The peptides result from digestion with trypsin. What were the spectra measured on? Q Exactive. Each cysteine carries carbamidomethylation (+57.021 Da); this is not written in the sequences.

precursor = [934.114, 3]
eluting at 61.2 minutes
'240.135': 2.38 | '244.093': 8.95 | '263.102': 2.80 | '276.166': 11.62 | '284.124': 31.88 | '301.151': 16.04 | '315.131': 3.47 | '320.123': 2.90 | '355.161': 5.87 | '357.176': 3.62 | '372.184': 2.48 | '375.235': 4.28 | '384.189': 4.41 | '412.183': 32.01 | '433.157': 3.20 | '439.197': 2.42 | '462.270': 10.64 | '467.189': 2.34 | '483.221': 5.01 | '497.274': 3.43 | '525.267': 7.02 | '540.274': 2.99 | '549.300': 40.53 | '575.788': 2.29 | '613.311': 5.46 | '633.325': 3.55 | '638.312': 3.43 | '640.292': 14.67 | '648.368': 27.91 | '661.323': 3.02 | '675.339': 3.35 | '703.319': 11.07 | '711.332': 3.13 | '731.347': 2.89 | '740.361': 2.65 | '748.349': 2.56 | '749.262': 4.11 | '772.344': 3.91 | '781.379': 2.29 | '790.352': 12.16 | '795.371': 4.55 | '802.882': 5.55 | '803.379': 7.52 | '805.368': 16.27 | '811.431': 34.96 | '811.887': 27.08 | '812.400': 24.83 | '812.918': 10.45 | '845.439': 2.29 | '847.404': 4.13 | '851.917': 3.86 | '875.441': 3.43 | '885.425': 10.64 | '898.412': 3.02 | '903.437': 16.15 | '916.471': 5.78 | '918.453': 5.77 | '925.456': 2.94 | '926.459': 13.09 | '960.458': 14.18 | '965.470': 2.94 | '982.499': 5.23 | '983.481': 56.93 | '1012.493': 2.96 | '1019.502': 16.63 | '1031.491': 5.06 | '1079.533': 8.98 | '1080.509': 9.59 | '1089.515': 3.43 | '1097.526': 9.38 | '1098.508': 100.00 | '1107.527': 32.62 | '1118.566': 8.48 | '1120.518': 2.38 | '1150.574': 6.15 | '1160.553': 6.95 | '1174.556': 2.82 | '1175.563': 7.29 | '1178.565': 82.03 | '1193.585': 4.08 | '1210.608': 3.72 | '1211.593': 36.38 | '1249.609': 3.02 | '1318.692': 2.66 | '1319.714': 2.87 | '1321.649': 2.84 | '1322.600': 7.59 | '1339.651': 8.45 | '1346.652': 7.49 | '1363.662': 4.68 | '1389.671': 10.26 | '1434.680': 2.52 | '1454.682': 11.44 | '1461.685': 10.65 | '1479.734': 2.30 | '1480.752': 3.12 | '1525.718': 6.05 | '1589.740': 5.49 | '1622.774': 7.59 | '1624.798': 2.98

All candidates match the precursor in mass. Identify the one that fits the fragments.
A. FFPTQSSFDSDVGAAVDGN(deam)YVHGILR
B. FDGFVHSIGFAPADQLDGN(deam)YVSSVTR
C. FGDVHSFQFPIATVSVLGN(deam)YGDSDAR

Final answer: B, FDGFVHSIGFAPADQLDGN(deam)YVSSVTR. Matched b and y ions per candidate: 1 for A, 32 for B and 7 for C.

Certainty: confident, 98%
What each peak is: y10 1098.508 | b11 1178.565 | y9 983.481 | y5 549.300 | y11 1211.593 | y7 811.431 | b10 1107.527 | int(PADQ) 412.183 | int(PAD) 284.124 | y6 648.368 | y15++ 811.887 | y15++ isotope 812.400 | b8 903.437 | int(PADQLD) 640.292 | b9 960.458 | y8 926.459 | b7 790.352 | y2 276.166 | y13 1454.682 | b6 703.319 | b14 1461.685 | b8-H2O 885.425 | y4 462.270 | a10 1079.533 | int(DQ) 244.093 | y12 1339.651 | y15 1622.774 | y15-NH3++ 803.379 | b13 1346.652 | int(PADQL) 525.267 | b11-H2O 1160.553 | a11 1150.574 | y14 1525.718 | int(APAD) 355.161 | y15-H2O++ 802.882 | b15 1589.740 | b15++ 795.371 | y3 375.235 | y16++ 847.404 | y11-H2O 1193.585 | b7-H2O 772.344 | b16++ 851.917 | int(DQL) 357.176 | int(ADQ) 315.131 | a8 875.441 | b12++ 638.312 | b10-H2O 1089.515 | y12-H2O++ 661.323 | y9-H2O 965.470 | b3 320.123 | b14++ 731.347 | y12-H2O 1321.649 | b2 263.102 | a4 439.197 | int(APA) 240.135 | b4 467.189